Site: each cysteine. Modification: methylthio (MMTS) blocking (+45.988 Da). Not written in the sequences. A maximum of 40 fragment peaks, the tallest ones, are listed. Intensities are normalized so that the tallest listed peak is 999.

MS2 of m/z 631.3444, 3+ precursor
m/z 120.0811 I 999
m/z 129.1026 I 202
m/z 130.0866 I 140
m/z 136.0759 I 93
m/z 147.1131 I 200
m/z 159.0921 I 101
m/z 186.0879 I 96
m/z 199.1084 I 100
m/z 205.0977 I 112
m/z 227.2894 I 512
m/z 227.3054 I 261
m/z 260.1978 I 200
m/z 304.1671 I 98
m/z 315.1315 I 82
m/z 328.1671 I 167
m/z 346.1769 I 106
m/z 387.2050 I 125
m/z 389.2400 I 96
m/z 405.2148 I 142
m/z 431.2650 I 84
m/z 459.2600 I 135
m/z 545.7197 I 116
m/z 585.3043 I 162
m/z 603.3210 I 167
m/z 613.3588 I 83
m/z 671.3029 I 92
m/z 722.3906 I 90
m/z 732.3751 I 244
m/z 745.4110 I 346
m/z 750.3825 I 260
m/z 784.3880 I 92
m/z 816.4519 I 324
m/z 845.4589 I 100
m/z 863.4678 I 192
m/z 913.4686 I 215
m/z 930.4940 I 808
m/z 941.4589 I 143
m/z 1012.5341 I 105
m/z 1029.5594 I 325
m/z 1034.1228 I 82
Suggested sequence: FGVTPTFLVNADQLEIK
How sure: confident, 99%
Close rivals: none found
Mods: none
Formula: C88H138N20O26
Theoretical neutral mass: 1891.0091 Da
Precursor error: +1.2 ppm
Intensity explained: 80%
Cleavages seen: 12 of 16
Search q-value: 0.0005
Measured neutral mass: 1891.011 Da
Annotation:
m/z 120.0811 I 999 immonium F
m/z 129.1026 I 202 y1-H2O
m/z 130.0866 I 140 y1-NH3
m/z 136.0759 I 93 ?
m/z 147.1131 I 200 y1
m/z 159.0921 I 101 ?
m/z 186.0879 I 96 int(NA)
m/z 199.1084 I 100 int(TP)
m/z 205.0977 I 112 b2
m/z 227.2894 I 512 ?
m/z 227.3054 I 261 ?
m/z 260.1978 I 200 y2
m/z 304.1671 I 98 b3
m/z 315.1315 I 82 int(ADQ)
m/z 328.1671 I 167 int(PTF-H2O)
m/z 346.1769 I 106 int(PTF)
m/z 387.2050 I 125 b4-H2O
m/z 389.2400 I 96 y3
m/z 405.2148 I 142 b4
m/z 431.2650 I 84 ?
m/z 459.2600 I 135 int(PTFL)
m/z 545.7197 I 116 ?
m/z 585.3043 I 162 b6-H2O
m/z 603.3210 I 167 b6
m/z 613.3588 I 83 y5-NH3
m/z 671.3029 I 92 ?
m/z 722.3906 I 90 a7
m/z 732.3751 I 244 b7-H2O
m/z 745.4110 I 346 y6
m/z 750.3825 I 260 b7
m/z 784.3880 I 92 ?
m/z 816.4519 I 324 y7
m/z 845.4589 I 100 b8-H2O
m/z 863.4678 I 192 b8
m/z 913.4686 I 215 y8-NH3
m/z 930.4940 I 808 y8
m/z 941.4589 I 143 ?
m/z 1012.5341 I 105 y9-NH3
m/z 1029.5594 I 325 y9
m/z 1034.1228 I 82 ?

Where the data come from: Taxon: Arabidopsis thaliana. The sample: strain: Col-0; material: seedlings, 7-day-old; extract: streptavidin pull-down of biotinylated proteins, on-bead trypsin digest. Digest: trypsin. Fragmentation: HCD; instrument: Orbitrap Exploris 480.